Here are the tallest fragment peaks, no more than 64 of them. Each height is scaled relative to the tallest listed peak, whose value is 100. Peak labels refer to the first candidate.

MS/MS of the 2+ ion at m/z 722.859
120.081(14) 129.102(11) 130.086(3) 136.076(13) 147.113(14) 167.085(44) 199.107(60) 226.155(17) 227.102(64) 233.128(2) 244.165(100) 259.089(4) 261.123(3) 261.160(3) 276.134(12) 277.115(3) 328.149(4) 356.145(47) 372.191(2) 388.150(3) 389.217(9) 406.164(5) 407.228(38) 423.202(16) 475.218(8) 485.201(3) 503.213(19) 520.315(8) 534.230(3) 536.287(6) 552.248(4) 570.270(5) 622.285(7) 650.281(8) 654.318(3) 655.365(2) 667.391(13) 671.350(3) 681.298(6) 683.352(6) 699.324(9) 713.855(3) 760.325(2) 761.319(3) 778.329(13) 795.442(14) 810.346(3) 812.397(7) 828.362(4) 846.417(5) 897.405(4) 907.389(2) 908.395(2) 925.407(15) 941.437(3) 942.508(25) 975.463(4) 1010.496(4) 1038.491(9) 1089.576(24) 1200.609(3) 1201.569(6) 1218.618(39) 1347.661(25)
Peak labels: 147.113 (y1); 244.165 (y2); 407.228 (y3); 520.315 (y4); 795.442 (y6); 942.508 (y7); 1089.576 (y8); 1218.618 (y9); 1347.661 (y10); 227.102 (b2); 356.145 (b3); 503.213 (b4); 650.281 (b5); 925.407 (b7); 1038.491 (b8); 129.102 (y1-H2O); 130.086 (y1-NH3); 226.155 (y2-H2O); 389.217 (y3-H2O); 1200.609 (y9-H2O); 485.201 (b4-H2O); 760.325 (b6-H2O); 761.319 (b6-NH3); 199.107 (a2); 328.149 (a3); 475.218 (a4); 622.285 (a5); 1010.496 (a8); 713.855 (parent-H2O 2+); 233.128 (YP-CO internal); 261.123 (YP internal); 261.160 (FL internal); 276.134 (FQ internal); 388.150 (EEF-H2O internal); 406.164 (EEF internal); 423.202 (FFQ internal); 536.287 (FQFL internal); 552.248 (EFFQ internal); 570.270 (FFQF internal); 120.081 (imm. F); 136.076 (imm. Y)
Likeliest peptide: PEEFFQFLYPK [almost certain]
Elemental formula: C73H97N13O18; Share of listed intensity explained: 82%; Neutral mass: 1443.703 Da; Specificity: one end was not made by the enzyme

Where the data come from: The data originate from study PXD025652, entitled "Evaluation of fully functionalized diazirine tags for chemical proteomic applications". The sample was prepared from Homo sapiens. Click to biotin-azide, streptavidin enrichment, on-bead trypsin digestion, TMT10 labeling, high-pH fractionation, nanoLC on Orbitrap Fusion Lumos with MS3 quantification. Digested with trypsin. Tandem mass spectra were obtained on Orbitrap Fusion Lumos by means of HCD fragmentation.